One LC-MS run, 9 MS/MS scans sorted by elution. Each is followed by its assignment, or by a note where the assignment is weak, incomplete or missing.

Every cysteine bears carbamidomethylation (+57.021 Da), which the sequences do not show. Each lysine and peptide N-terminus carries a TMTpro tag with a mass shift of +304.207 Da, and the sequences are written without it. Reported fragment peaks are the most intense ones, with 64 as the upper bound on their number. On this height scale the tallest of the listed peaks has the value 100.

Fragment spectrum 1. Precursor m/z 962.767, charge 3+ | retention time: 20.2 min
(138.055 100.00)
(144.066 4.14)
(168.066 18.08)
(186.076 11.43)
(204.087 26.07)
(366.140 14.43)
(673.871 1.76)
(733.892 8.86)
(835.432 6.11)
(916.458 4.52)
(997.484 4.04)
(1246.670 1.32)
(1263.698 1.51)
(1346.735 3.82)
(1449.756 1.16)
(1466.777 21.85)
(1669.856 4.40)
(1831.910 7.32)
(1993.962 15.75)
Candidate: none found
Measured neutral mass: 2885.279 Da

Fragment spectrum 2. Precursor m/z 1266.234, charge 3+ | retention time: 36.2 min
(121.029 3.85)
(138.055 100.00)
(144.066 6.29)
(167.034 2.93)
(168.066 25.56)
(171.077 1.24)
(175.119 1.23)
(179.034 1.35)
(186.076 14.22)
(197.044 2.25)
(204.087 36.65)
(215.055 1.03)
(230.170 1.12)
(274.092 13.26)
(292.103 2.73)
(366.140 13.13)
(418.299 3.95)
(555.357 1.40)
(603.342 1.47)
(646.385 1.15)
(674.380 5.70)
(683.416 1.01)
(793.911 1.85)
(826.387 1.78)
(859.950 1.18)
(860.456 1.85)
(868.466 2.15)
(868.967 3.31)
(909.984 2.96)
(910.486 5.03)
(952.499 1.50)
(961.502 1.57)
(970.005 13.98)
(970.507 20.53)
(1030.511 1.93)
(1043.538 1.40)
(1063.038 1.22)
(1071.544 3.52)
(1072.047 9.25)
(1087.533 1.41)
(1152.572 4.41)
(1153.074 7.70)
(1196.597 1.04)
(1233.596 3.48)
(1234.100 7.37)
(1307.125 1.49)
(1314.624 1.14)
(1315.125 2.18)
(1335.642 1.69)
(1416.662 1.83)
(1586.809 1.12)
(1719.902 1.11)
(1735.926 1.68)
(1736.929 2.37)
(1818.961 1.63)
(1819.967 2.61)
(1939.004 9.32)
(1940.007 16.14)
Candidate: IHQNITYQVCR plus an N-glycan near 2061 Da; its composition is open - 0.90
Measured neutral mass: 3795.680 Da
Annotation: y1 (175.119), y6 (826.387), b1 (418.299), b2 (555.357), b3 (683.416), ox HexNAc fragment (138.055), ox HexNAc fragment (144.066), ox HexNAc-2H2O (168.066), ox HexNAc-H2O (186.076), ox HexNAc (204.087), ox HexHexNAc (366.140), Y0++ (868.466), Y1++ (970.005), Y2++ (1071.544), Y3++ (1152.572), Y4++ (1233.596), Y5++ (1314.624), Y0 (1735.926), Y1 (1939.004), Y0++ isotope (868.967), Y1++ isotope (970.507), Y3++ isotope (1153.074), Y4++ isotope (1234.100), Y5++ isotope (1315.125), Y0 isotope (1736.929), Y1 isotope (1940.007)

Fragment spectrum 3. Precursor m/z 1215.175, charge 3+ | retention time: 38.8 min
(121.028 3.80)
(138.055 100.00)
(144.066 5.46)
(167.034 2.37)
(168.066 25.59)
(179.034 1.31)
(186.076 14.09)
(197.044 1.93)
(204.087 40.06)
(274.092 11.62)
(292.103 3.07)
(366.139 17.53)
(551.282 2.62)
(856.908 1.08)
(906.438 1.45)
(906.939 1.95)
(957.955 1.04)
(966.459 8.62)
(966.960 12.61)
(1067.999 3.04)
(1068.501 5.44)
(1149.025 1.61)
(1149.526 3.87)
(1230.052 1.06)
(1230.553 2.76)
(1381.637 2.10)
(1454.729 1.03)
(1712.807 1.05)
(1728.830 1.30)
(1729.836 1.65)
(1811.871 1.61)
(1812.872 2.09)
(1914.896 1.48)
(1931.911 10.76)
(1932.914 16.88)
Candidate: no confident match
Measured neutral mass: 3642.503 Da

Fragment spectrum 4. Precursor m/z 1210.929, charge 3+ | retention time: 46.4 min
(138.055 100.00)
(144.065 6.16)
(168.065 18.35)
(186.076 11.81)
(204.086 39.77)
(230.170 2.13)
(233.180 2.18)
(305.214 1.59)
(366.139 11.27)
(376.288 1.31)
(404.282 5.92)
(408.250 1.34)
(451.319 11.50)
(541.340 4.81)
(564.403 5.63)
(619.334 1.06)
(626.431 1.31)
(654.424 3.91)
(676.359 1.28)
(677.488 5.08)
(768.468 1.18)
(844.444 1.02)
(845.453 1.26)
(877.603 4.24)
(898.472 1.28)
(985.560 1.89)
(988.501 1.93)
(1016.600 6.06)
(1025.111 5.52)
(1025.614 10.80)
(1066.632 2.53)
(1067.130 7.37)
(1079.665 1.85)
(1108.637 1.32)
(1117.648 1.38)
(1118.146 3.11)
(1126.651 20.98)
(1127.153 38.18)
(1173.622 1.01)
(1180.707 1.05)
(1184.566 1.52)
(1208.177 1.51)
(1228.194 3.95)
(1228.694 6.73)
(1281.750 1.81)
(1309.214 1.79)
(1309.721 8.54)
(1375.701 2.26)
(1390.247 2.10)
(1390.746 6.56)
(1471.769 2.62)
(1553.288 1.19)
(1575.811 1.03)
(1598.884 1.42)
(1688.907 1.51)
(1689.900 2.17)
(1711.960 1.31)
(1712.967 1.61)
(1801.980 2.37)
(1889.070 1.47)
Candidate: VHIN(+1581.56)TTSDSILLK - 0.90
Bond coverage: 10 of 12
Measured neutral mass: 3629.765 Da
Annotation: y1 (451.319), y2 (564.403), y3 (677.488), y5 (877.603), y7 (1079.665), y8 (1180.707), y9 (1281.750), b1 (404.282), b2 (541.340), b3 (654.424), b4 (768.468), a1 (376.288), a3 (626.431), ox HexNAc fragment (138.055), ox HexNAc fragment (144.065), ox HexNAc-2H2O (168.065), ox HexNAc-H2O (186.076), ox HexNAc (204.086), ox HexHexNAc (366.139), Y0++ (1025.111), Y1++ (1126.651), Y2++ (1228.194), Y3++ (1309.214), Y4++ (1390.247), tag ion (305.214), Y0++ isotope (1025.614), Y1++ isotope (1127.153), Y2++ isotope (1228.694), Y4++ isotope (1390.746)

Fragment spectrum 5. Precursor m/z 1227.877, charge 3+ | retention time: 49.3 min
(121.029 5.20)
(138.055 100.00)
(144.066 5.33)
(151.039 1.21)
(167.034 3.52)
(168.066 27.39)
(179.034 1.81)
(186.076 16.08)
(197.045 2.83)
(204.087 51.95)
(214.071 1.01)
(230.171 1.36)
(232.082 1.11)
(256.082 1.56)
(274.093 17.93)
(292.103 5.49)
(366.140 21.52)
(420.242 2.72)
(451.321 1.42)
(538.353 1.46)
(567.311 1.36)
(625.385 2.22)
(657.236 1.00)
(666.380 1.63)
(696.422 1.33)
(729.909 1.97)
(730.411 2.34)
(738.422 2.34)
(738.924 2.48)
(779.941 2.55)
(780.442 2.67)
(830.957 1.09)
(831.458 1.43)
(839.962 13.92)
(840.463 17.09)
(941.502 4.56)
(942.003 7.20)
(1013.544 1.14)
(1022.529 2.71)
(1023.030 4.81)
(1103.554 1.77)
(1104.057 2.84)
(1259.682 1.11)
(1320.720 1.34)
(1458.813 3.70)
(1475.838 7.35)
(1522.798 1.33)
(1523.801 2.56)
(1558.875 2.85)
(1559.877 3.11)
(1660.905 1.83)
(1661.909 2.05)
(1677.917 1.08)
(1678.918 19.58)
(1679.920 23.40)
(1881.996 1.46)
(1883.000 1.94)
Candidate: DFVN(+2204.77)ASSK with an M+1 precursor - 0.90
Bond coverage: 7 of 7
Measured neutral mass: 3680.609 Da (M+1 peak)
Annotation: y1 (451.321), y2 (538.353), y3 (625.385), y4 (696.422), b1 (420.242), b2 (567.311), b3 (666.380), ox HexNAc fragment (138.055), ox HexNAc fragment (144.066), ox HexNAc-2H2O (168.066), ox HexNAc-H2O (186.076), ox HexNAc (204.087), ox NeuAc-H2O (274.093), ox NeuAc (292.103), ox HexHexNAc (366.140), ox HexHexNAcNeuAc (657.236), Y0++ (738.422), Y1++ (839.962), Y2++ (941.502), Y3++ (1022.529), Y4++ (1103.554), Y0 (1475.838), Y1 (1678.918), Y2 (1881.996), Y0++ isotope (738.924), Y1++ isotope (840.463), Y2++ isotope (942.003), Y3++ isotope (1023.030), Y4++ isotope (1104.057), Y1 isotope (1679.920), Y2 isotope (1883.000)

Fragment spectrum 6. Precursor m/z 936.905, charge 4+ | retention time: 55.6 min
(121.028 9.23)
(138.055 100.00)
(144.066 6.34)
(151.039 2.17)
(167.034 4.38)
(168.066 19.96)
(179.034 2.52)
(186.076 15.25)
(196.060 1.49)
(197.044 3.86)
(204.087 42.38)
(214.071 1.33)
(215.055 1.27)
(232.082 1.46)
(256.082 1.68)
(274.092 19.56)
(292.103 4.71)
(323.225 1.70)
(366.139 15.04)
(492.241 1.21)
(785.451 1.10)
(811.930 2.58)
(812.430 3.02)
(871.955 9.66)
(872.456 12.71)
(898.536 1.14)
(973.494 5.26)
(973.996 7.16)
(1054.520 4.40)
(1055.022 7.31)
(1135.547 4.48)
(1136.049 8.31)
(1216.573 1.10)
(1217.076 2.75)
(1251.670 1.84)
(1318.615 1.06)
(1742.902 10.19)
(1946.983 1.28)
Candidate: FGYILHTDN(+2204.77)R - 0.90
Bond coverage: 3 of 9
Measured neutral mass: 3743.591 Da
Annotation: b4 (785.451), b5 (898.536), b8 (1251.670), ox HexNAc fragment (138.055), ox HexNAc fragment (144.066), ox HexNAc-2H2O (168.066), ox HexNAc-H2O (186.076), ox HexNAc (204.087), ox NeuAc-H2O (274.092), ox NeuAc (292.103), ox HexHexNAc (366.139), Y1++ (871.955), Y2++ (973.494), Y3++ (1054.520), Y4++ (1135.547), Y5++ (1216.573), Y1 (1742.902), Y1++ isotope (872.456), Y2++ isotope (973.996), Y3++ isotope (1055.022), Y4++ isotope (1136.049), Y5++ isotope (1217.076)

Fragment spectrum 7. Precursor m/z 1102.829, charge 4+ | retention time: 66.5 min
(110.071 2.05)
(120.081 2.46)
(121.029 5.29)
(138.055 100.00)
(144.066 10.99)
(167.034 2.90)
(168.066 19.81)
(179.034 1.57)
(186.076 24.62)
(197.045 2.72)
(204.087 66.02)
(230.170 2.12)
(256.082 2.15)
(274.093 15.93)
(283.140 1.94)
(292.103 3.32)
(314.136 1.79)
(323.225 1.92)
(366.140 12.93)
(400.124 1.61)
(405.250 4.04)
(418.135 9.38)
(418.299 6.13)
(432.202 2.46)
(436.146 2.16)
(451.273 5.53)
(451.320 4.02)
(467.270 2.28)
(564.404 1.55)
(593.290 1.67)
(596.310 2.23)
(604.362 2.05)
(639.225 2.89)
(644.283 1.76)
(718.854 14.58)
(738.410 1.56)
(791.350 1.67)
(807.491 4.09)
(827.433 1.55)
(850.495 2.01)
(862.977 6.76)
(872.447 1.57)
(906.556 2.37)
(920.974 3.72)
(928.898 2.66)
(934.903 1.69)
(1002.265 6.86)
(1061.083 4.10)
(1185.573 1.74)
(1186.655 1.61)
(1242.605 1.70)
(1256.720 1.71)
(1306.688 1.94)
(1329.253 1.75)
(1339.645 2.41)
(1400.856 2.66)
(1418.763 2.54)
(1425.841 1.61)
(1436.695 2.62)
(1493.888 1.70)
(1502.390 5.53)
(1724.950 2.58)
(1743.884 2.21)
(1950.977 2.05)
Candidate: IFLKEVNDTLLVNELK carrying about 1607 Da of N-glycan of unsettled composition, taking the precursor as the M+1 isotope peak - 0.90
Measured neutral mass: 4407.287 Da
Annotation: y1 (451.320), y2 (564.404), y4 (807.491), y5 (906.556), b1 (418.299), ox HexNAc fragment (138.055), ox HexNAc fragment (144.066), ox HexNAc-2H2O (168.066), ox HexNAc-H2O (186.076), ox HexNAc (204.087), ox HexHexNAc (366.140), Y0++ (1400.856), Y1++ (1502.390), imm(F) (120.081)

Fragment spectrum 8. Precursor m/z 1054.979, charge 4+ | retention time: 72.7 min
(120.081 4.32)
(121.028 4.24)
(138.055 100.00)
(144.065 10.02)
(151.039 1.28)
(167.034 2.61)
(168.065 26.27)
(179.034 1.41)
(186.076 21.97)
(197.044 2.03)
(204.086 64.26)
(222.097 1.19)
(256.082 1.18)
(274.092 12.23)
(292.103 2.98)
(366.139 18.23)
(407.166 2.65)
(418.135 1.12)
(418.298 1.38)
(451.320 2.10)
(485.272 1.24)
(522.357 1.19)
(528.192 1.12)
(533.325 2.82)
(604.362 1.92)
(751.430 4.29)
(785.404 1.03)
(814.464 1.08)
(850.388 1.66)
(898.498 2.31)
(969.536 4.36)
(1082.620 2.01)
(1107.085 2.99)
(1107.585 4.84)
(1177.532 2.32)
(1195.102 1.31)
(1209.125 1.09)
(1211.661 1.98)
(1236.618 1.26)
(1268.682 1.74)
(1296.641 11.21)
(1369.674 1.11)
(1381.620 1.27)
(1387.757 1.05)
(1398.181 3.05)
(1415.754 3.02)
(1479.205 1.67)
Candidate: LDAFFALEGFPTEPNSSSR carrying about 1826 Da of N-glycan of unsettled composition, taking the precursor as the M+2 isotope peak - 0.90
Measured neutral mass: 4215.887 Da
Annotation: b1 (418.298), b2 (533.325), b3 (604.362), b4 (751.430), b5 (898.498), b6 (969.536), b7 (1082.620), b8 (1211.661), b9 (1268.682), b10 (1415.754), a10 (1387.757), ox HexNAc fragment (138.055), ox HexNAc fragment (144.065), ox HexNAc-2H2O (168.065), ox HexNAc-H2O (186.076), ox HexNAc (204.086), ox HexHexNAc (366.139), ox Hex2HexNAc (528.192), Y0++ (1195.102), Y1++ (1296.641), Y2++ (1398.181), Y3++ (1479.205), imm(F) (120.081)

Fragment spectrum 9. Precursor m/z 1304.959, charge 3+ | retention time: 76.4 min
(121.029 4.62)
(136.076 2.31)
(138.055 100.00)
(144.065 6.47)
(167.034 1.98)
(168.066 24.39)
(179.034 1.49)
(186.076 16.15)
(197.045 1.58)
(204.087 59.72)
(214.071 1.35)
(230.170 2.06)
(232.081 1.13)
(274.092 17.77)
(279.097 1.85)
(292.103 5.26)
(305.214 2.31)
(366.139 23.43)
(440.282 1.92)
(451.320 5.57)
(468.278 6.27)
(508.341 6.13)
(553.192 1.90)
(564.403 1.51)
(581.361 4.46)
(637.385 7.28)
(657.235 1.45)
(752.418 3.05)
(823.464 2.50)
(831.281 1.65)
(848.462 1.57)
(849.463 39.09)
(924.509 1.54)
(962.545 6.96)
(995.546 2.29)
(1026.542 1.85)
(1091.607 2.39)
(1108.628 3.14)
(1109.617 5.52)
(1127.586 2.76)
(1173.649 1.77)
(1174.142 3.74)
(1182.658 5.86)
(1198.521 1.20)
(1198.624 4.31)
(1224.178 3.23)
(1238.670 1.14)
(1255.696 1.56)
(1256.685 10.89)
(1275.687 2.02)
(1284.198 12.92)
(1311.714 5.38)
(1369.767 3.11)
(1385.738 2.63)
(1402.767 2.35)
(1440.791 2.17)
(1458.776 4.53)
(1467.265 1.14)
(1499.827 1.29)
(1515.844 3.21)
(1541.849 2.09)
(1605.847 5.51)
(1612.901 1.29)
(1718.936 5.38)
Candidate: YLGN(+1548.54)ATAIFFLPDEGK - 0.90
Bond coverage: 14 of 15
Measured neutral mass: 3911.855 Da
Annotation: y1 (451.320), y2 (508.341), y3 (637.385), y5 (849.463), y6 (962.545), y7 (1109.617), y8 (1256.685), y9 (1369.767), y10 (1440.791), y11 (1541.849), b1 (468.278), b2 (581.361), b4 (752.418), b5 (823.464), b6 (924.509), b7 (995.546), b8 (1108.628), b9 (1255.696), b10 (1402.767), b11 (1515.844), b12 (1612.901), b8-NH3 (1091.607), b9-NH3 (1238.670), b10-NH3 (1385.738), a1 (440.282), ox HexNAc fragment (138.055), ox HexNAc fragment (144.065), ox HexNAc-2H2O (168.066), ox HexNAc-H2O (186.076), ox HexNAc (204.087), ox NeuAc-H2O (274.092), ox NeuAc (292.103), ox HexHexNAc (366.139), ox HexHexNAcNeuAc (657.235), Y0++ (1182.658), Y1++ (1284.198), imm(Y) (136.076), tag ion (305.214)

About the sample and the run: Source organism: Homo sapiens. Digestion of the proteins employed trypsin. Tandem mass spectra were obtained on Orbitrap Ascend by means of HCD fragmentation.